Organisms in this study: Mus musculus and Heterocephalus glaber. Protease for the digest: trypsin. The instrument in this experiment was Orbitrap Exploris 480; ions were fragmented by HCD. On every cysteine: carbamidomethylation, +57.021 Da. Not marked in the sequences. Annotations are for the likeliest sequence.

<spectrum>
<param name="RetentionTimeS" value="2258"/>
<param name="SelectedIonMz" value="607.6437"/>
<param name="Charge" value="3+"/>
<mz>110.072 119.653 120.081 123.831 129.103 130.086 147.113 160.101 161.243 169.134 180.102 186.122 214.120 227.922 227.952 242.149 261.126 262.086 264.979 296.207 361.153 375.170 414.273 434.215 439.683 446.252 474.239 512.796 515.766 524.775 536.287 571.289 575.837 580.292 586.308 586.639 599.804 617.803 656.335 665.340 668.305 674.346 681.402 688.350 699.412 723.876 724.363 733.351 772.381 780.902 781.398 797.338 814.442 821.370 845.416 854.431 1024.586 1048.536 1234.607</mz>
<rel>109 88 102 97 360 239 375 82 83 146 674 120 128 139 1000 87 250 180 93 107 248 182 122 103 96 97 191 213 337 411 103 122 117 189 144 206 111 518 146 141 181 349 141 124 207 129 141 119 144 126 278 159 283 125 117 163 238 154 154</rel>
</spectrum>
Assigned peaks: 147.113: y1 +K; 414.273: y4 +GPI; 699.412: y6 +ER; 814.442: y7 +D; 1024.586: y9 +PI; 512.796: y9++; 1234.607: y11 +GE[Cation:Al]; 617.803: y11++; 674.346: y12++ +I; 723.876: y13++ +V; 780.902: y14++ +N; 854.431: y15++ +M[Oxidation]; 261.126: b2 +IM[Oxidation]; 375.170: b3 +N; 474.239: b4 +V; 797.338: b7 +IGE[Cation:Al]; 129.103: y1-H2O; 130.086: y1-NH3; 681.402: y6-H2O; 580.292: y10-H2O++; 665.340: y12-H2O++; 772.381: y14-NH3++; 845.416: y15-H2O++; 733.351: b7-CH4SO; 586.308: parent-CH4SO+++; 361.153: internal M[Oxidation]NV; 586.639: parent-CH4SO+++ 13C
Hits:
  IM[Oxidation]NVIGEPIDERGPIK plus an aluminium ion in place of three protons (+23.958 Da), site not determined [90%]
Precursor neutral mass: 1819.909 Da